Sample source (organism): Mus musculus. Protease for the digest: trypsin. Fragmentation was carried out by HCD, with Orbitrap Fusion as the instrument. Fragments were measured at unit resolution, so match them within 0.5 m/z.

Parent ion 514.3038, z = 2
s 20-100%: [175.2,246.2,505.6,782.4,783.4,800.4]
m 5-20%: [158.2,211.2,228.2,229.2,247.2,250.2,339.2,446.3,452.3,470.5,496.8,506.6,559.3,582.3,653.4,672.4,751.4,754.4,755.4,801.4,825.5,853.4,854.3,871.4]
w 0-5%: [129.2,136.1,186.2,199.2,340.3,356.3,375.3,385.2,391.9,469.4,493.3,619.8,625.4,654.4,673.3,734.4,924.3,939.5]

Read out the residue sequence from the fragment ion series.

At charge 2+, a precursor m/z of 514.3038 gives a neutral mass of 1026.593 Da.

In the y series, reading runs from the C-terminus and begins at water plus a proton (19.018):
y1 175.2: +156.2 = R
y2 246.2: +71.0 = A
y3 375.3: +129.1 = E
y4 446.3: +71.0 = A
y5 559.3: +113.0 = L/I
y6 672.4: +113.1 = L/I
y7 800.4: +128.0 = K/Q
What is left from the last y ion to MH+: 227.2 = a gap that may be A + R, or K/Q + V, or L/I + N (this step gives no order)

Beginning at a proton (1.007), read the b ions from the N-terminus:
b2 228.2: +227.2 = a gap that may be A + R, or K/Q + V, or L/I + N (this step gives no order)
b3 356.3: +128.1 = K/Q
b4 469.4: +113.1 = L/I
b5 582.3: +112.9 = L/I
b6 653.4: +71.1 = A
b7 782.4: +129.0 = E
b8 853.4: +71.0 = A
MH+ - H2O - last b ion: 156.2 = R

Putting the steps together: <227.2>(K/Q)LLAEAR. This is not a full sequence. Read L as L or I.

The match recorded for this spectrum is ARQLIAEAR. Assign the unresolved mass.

- AR: calculated 227.138, observed 227.2
Peptide mass: 1026.593 Da (calculated).

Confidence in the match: 99%
Identified fragments:
175.2 → y1
211.2 → b2-17
228.2 → b2
246.2 → y2
339.2 → b3-17
356.3 → b3
375.3 → y3
446.3 → y4
452.3 → b4-17
469.4 → b4
559.3 → y5
582.3 → b5
625.4 → a6
653.4 → b6
672.4 → y6
673.3 → y6 iso1
754.4 → a7
782.4 → b7
783.4 → b7 iso1
800.4 → y7
801.4 → y7 iso1
825.5 → a8
853.4 → b8
854.3 → b8 iso1
939.5 → y8-17